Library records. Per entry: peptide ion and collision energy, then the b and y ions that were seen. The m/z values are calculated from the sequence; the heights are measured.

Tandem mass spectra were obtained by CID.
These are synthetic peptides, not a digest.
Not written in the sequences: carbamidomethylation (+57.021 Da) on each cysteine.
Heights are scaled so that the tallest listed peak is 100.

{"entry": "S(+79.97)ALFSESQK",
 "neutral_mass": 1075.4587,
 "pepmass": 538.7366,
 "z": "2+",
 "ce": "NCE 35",
 "masses": [239.043, 246.127, 275.171, 352.127, 362.203, 363.177, 419.719, 455.237, 491.246, 499.195, 578.278, 586.227, 715.270, 725.346, 802.302, 838.430, 930.360],
 "heights": [4, 1, 3, 72, 10, 4, 4, 1, 16, 27, 53, 2, 1, 100, 1, 9, 4],
 "annotation": ["b2+", "y4++", "y2+", "b3+", "y3+", "y6++", "y7++", "y8++", "y4+", "b4+", "y5+", "b5+", "b6+", "y6+", "b7+", "y7+", "b8+"]}

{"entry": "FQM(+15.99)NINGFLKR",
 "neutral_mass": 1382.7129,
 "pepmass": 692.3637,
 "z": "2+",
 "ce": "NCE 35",
 "masses": [276.134, 303.214, 416.298, 423.170, 537.213, 554.800, 563.366, 605.308, 618.830, 620.388, 650.297, 734.431, 764.340, 847.515, 961.558, 968.429, 1081.514, 1108.593, 1209.609, 1236.652],
 "heights": [33, 11, 17, 11, 78, 56, 17, 33, 28, 39, 50, 100, 11, 22, 50, 11, 11, 44, 17, 6],
 "annotation": ["b2+", "y2+", "y3+", "b3+", "b4+", "y9++", "y4+", "b10++", "y10++", "y5+", "b5+", "y6+", "b6+", "y7+", "y8+", "b8+", "b9+", "y9+", "b10+", "y10+"]}

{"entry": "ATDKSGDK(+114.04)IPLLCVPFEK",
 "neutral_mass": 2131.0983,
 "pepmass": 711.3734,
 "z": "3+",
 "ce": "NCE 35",
 "masses": [260.642, 288.119, 390.191, 416.214, 423.224, 446.733, 459.220, 503.246, 515.762, 520.277, 551.802, 560.267, 564.288, 608.344, 619.345, 620.830, 675.294, 677.372, 729.413, 757.388, 779.376, 786.926, 806.922, 815.437, 855.448, 858.953, 892.460, 917.432, 923.001, 928.982, 980.514, 993.504, 1005.544, 1030.516, 1031.038, 1102.597],
 "heights": [1, 1, 1, 4, 1, 2, 3, 6, 28, 16, 100, 2, 6, 6, 8, 22, 12, 22, 4, 8, 24, 2, 15, 3, 2, 23, 27, 12, 2, 2, 3, 6, 5, 52, 18, 79],
 "annotation": ["y4++", "b3+", "y6++", "b4+", "y3+", "y7++", "b8++", "b5+", "b9++", "y4+", "y9++", "b6+", "b10++", "y10++", "y5+", "b11++", "b7+", "b12++", "y11++", "b13++", "y6+", "y12++", "b14++", "y13++", "b15++", "y14++", "y7+", "b8+", "y15++", "b16++", "y16++", "b17++", "y8+", "b9+", "y17++", "y9+"]}

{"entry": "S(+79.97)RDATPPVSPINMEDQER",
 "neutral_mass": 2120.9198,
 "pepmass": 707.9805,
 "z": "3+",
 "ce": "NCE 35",
 "masses": [304.162, 354.639, 403.166, 404.169, 432.220, 439.134, 452.700, 461.190, 496.216, 510.171, 544.742, 547.247, 566.259, 601.284, 609.775, 611.219, 658.306, 659.309, 676.290, 723.826, 756.362, 788.347, 806.885, 807.330, 842.404, 845.861, 904.392, 909.890, 921.373, 974.411, 977.968, 991.424, 1034.457, 1131.510, 1201.561, 1218.542, 1317.610],
 "heights": [3, 4, 10, 2, 5, 3, 9, 4, 19, 2, 7, 12, 100, 11, 63, 53, 19, 8, 33, 9, 98, 3, 7, 18, 1, 3, 37, 5, 27, 14, 1, 33, 4, 19, 3, 10, 1],
 "annotation": ["y2+", "b6++", "b7++", "y6++", "y3+", "b3+", "b8++", "y7++", "b9++", "b4+", "b10++", "y4+", "y9++", "b11++", "y10++", "b5+", "b12++", "y11++", "y5+", "b13++", "y13++", "b14++", "y14++", "y6+", "y15++", "b15++", "b8+", "b16++", "y7+", "b17++", "y17++", "b9+", "y8+", "y9+", "b11+", "y10+", "y11+"]}

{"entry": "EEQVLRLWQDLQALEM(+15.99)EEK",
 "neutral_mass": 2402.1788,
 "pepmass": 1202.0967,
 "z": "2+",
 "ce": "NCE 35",
 "masses": [552.233, 599.304, 681.276, 755.405, 794.360, 865.397, 868.489, 926.484, 993.456, 1000.001, 1054.568, 1064.523, 1073.054, 1106.540, 1129.044, 1137.575, 1182.627, 1221.567, 1297.654, 1349.625, 1410.738, 1535.705, 1538.796, 1609.833, 1648.789, 1722.917, 1851.960],
 "heights": [21, 7, 14, 14, 14, 29, 14, 7, 7, 7, 43, 14, 14, 79, 14, 36, 29, 29, 100, 7, 29, 7, 50, 36, 14, 43, 36],
 "annotation": ["y4+", "b5+", "y5+", "b6+", "y6+", "y7+", "b7+", "b15++", "y8+", "b16++", "b8+", "b17++", "y17++", "y9+", "b18++", "y18++", "b9+", "y10+", "b10+", "y11+", "b11+", "y12+", "b12+", "b13+", "y13+", "b14+", "b15+"]}

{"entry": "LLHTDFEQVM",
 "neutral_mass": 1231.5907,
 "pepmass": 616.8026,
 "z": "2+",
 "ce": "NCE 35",
 "masses": [249.127, 364.234, 377.185, 492.743, 503.719, 506.228, 542.277, 560.261, 580.309, 727.377, 856.420, 984.479, 1083.547],
 "heights": [8, 2, 2, 30, 1, 1, 100, 1, 3, 3, 7, 32, 16],
 "annotation": ["y2+", "b3+", "y3+", "b8++", "y8++", "y4+", "b9++", "y9++", "b5+", "b6+", "b7+", "b8+", "b9+"]}

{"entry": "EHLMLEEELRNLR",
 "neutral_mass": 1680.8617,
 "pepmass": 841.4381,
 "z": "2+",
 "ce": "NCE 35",
 "masses": [267.109, 288.203, 380.193, 402.246, 465.262, 511.233, 558.347, 586.325, 624.317, 640.819, 651.845, 671.431, 697.840, 708.387, 753.360, 754.382, 776.917, 800.474, 882.403, 929.516, 1011.445, 1058.559, 1124.529, 1171.643, 1280.630, 1302.683, 1394.673, 1507.757],
 "heights": [6, 2, 13, 4, 3, 6, 1, 3, 6, 2, 4, 12, 4, 15, 9, 4, 100, 13, 6, 15, 9, 4, 3, 4, 5, 3, 2, 12],
 "annotation": ["b2+", "y2+", "b3+", "y3+", "y7++", "b4+", "y4+", "y9++", "b5+", "b10++", "y10++", "y5+", "b11++", "y11++", "b6+", "b12++", "y12++", "y6+", "b7+", "y7+", "b8+", "y8+", "b9+", "y9+", "b10+", "y10+", "b11+", "b12+"]}

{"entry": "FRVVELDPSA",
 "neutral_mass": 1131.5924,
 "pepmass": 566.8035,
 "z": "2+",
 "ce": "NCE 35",
 "masses": [177.087, 274.140, 304.177, 389.167, 403.245, 430.237, 478.764, 502.314, 522.280, 631.356, 730.362, 744.440, 829.430, 859.467, 956.520],
 "heights": [3, 57, 2, 30, 2, 2, 18, 20, 56, 18, 2, 43, 2, 100, 1],
 "annotation": ["y2+", "y3+", "b2+", "y4+", "b3+", "b7++", "b8++", "b4+", "b9++", "b5+", "y7+", "b6+", "y8+", "b7+", "b8+"]}

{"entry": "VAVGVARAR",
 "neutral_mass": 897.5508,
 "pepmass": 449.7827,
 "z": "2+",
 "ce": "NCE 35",
 "masses": [171.113, 175.119, 237.151, 246.156, 270.181, 286.685, 315.196, 327.203, 364.730, 400.248, 402.257, 426.271, 473.294, 497.308, 572.363, 629.384, 653.409, 724.446, 728.453, 799.490],
 "heights": [35, 28, 2, 13, 5, 5, 26, 21, 100, 52, 7, 6, 33, 1, 14, 44, 17, 26, 17, 5],
 "annotation": ["b2+", "y1+", "y4++", "y2+", "b3+", "y5++", "y6++", "b4+", "y7++", "y8++", "y3+", "b5+", "y4+", "b6+", "y5+", "y6+", "b7+", "b8+", "y7+", "y8+"]}